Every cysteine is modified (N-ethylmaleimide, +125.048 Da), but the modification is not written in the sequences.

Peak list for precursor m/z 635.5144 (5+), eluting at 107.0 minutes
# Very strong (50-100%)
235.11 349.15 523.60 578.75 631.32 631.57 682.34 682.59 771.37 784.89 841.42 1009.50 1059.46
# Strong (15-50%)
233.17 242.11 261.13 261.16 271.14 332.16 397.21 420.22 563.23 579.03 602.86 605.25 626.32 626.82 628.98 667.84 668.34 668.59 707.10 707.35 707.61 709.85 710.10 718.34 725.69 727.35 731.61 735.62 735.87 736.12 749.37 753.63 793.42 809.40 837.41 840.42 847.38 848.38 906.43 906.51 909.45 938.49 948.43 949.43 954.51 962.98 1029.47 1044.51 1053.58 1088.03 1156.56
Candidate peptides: {"YANVGFPIHSYINEPHNNNTQPPTHRR": "probable, 90%"}
Chemical formula: C140H205N45O41 | Backbone bonds with an ion: 12 of 26 | Precursor neutral mass: 3172.536 Da
Peak assignments: 235.11 b2 | 271.14 int(NVG) | 349.15 b3 | 523.60 y13^3 | 667.84 y11^2 | 668.34 y11^2+i | 725.69 y18^3 | 749.37 b7 | 771.37 y19^3 | 784.89 y13^2 | 840.42 y14-18^2 | 841.42 y21^3 | 906.43 y15^2 | 909.45 y23^3 | 962.98 y16^2 | 1044.51 y17^2 | 1088.03 y18^2 | 1156.56 y19^2
Probably mixed in: RIEQSPELTELDDEAR [z=3] - 605.25 y5 | 718.34 y6 | 847.38 y7 | 948.43 y8

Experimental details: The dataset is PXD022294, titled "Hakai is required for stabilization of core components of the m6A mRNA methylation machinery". The sample is from Drosophila melanogaster. Recorded for this sample: strain: S2R+; material: cells; genotype: control knockdown (lacZ dsRNA). Protease for the digest: trypsin. Instrument used: Q Exactive Plus. Fragmentation used: HCD.